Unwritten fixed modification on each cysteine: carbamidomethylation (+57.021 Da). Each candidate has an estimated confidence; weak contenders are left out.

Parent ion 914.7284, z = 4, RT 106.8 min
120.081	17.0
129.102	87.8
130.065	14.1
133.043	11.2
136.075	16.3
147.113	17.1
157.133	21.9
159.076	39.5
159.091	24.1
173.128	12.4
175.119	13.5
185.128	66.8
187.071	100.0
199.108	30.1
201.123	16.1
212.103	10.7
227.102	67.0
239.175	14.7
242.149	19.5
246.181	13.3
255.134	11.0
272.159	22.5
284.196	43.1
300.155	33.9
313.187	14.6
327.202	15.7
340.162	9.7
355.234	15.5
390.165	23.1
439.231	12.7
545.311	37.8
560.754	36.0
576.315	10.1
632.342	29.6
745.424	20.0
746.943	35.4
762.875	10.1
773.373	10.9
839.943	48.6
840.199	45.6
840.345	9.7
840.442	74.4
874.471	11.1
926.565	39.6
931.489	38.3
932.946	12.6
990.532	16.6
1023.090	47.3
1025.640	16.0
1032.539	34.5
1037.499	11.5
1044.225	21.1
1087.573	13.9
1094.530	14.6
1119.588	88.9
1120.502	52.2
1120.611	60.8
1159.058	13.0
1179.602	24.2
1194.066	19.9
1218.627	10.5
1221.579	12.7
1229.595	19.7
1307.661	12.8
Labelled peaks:
147.113  y1
246.181  y2
926.565  y8
1025.640  y9
746.943  y13^2
1023.090  y18^2
1044.225  y27^3
1119.588  y29^3
839.943  y29^4
187.071  b2
300.155  b3
129.102  y1-18
159.076  a2
272.159  a3
327.202  int(VVQ)
340.162  int(PNQ)
390.165  int(PEY)
120.081  immonium F
136.075  immonium Y
840.199  y29^4+i
840.442  y29^4+2i
Matches:
- DALPEYSTFDVNMKPVVQEPNQKVPVNELKVK: 90%
Mods: none
Monoisotopic mass: 3654.8967 Da

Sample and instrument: The biological source of the sample is Homo sapiens. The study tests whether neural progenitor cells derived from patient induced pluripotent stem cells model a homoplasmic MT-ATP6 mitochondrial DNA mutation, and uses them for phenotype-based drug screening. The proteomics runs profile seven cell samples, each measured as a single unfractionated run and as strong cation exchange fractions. Sample details: method: strong cation exchange fractionation; extract: strong cation exchange peptide fraction; fraction: SCX fraction 5. Proteins were cut into peptides with trypsin. Which fragmentation method? HCD.